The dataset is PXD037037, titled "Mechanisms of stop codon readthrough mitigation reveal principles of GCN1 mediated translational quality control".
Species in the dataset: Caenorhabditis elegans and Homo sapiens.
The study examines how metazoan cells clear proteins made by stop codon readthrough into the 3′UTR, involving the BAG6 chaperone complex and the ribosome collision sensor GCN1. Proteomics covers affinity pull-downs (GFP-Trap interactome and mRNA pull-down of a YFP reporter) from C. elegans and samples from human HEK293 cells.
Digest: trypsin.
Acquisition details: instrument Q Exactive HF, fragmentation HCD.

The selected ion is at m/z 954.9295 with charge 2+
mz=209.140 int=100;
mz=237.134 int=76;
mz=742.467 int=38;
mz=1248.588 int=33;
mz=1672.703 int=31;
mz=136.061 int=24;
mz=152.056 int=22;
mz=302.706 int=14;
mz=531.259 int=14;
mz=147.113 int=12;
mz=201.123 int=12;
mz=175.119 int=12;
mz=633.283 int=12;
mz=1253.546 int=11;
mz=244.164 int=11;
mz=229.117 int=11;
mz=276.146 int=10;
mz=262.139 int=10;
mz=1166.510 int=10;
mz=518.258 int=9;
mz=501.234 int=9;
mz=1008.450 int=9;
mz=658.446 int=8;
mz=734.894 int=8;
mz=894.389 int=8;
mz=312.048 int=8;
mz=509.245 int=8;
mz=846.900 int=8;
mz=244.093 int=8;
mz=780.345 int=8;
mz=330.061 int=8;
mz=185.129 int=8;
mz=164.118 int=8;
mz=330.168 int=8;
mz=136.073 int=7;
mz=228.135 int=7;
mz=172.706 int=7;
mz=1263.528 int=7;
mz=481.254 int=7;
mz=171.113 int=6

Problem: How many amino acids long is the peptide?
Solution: Length: 18 residues.

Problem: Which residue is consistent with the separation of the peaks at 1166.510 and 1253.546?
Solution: The spacing comes out at 87.036. That corresponds to serine (S), residue mass 87.032.

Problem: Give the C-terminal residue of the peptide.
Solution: Lysine, K.

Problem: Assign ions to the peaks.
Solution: 147.113 y1 +K; 262.139 y2 +D; 518.258 y4 +QQ; 633.283 y5 +D; 780.345 y6 +F; 894.389 y7 +N; 1008.450 y8 +N; 1166.510 y10 +SA; 1253.546 y11 +S; 1672.703 y16; 237.134 b2 +HV; 509.245 b6; 501.234 y4-NH3; 209.140 a2; 481.254 a6; 244.093 internal DQ

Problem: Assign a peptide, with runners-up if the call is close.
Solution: HVSGGAFSSANNFDQQDK (prob. 99%)

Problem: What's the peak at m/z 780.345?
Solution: For m/z 780.345, the assignment is y6: the last 6 residues (FDQQDK), charge 1+.

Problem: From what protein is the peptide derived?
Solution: ATP-dependent RNA helicase glh-4 (glh-4, O76743, Caenorhabditis elegans), residues 149 to 166.

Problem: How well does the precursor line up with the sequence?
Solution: We calculate m/z 954.9272, so the error is +2.4 ppm.

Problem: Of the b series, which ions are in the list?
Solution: b2 and b6.